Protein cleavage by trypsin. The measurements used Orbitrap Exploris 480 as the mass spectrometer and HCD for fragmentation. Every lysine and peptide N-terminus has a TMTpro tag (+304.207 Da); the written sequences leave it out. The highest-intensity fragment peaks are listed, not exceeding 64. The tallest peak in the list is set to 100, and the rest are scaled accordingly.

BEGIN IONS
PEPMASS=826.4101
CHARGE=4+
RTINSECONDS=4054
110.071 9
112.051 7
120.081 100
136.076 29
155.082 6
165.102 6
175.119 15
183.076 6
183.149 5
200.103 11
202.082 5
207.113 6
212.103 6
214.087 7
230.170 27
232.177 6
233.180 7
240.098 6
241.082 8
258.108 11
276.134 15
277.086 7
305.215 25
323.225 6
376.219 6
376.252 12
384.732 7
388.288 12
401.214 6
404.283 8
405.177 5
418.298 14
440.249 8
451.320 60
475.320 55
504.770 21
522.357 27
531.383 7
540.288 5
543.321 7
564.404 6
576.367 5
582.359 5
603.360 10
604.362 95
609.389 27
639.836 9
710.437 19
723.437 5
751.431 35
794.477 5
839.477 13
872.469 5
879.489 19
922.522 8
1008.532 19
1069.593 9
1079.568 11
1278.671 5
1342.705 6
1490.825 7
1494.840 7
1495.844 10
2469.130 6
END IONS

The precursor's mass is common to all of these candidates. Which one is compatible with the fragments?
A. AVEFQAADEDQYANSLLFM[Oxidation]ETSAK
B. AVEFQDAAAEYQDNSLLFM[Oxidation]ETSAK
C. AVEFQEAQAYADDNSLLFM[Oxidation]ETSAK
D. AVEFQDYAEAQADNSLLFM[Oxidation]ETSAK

Choice C (AVEFQEAQAYADDNSLLFM[Oxidation]ETSAK). A count of matched b and y ions gives 10 for A, 10 for B, 13 for C and 10 for D.

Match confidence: 0.99
Peaks accounted for:
451.320  y1
522.357  y2
609.389  y3
710.437  y4
839.477  y5
376.252  b1
475.320  b2
604.362  b3
751.431  b4
879.489  b5
1008.532  b6
1079.568  b7
1278.671  b9
922.522  y6-CH4SO
576.367  a3
723.437  a4
200.103  internal AQ
202.082  internal NS
240.098  internal QE-H2O
258.108  internal QE
276.134  internal FQ
277.086  internal M[Oxidation]E
405.177  internal EFQ
120.081  F immonium
136.076  Y immonium
305.215  tag ion